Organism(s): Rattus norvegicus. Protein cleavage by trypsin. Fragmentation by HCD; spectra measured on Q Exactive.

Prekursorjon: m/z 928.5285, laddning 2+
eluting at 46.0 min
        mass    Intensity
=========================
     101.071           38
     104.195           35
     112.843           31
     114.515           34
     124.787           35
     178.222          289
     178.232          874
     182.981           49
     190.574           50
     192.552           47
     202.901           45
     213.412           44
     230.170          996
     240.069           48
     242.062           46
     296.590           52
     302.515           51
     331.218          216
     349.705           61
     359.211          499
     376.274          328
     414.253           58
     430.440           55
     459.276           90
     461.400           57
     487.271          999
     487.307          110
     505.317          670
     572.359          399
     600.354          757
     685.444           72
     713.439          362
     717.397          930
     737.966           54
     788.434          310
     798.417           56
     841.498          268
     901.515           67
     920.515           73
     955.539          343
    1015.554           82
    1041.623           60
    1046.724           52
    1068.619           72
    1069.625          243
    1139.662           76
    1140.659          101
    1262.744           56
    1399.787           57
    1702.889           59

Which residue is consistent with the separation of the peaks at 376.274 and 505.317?
The gap is 129.043, which matches glutamate (E), residue mass 129.043.

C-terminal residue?
Residue: lysine (K).

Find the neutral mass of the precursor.
1855.042 Da, where the mass equals 2 times (m/z − 1.00728).

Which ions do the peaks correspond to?
101.071 (imm. Q), 230.170 (tag ion), 331.218 (a1), 359.211 (b1), 376.274 (y1), 459.276 (a2), 487.271 (b2), 487.307 (y2-H2O), 505.317 (y2), 572.359 (a3), 600.354 (b3), 685.444 (a4), 713.439 (b4), 717.397 (y4), 788.434 (y5), 841.498 (b5), 901.515 (y6), 955.539 (b6), 1015.554 (y7), 1068.619 (b7), 1139.662 (b8), 1140.659 (b8 M+1)

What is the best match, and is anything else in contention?
  [TMT6plex]-EQLIQNLAPDEK[TMT6plex] | 0.99

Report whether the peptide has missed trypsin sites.
No.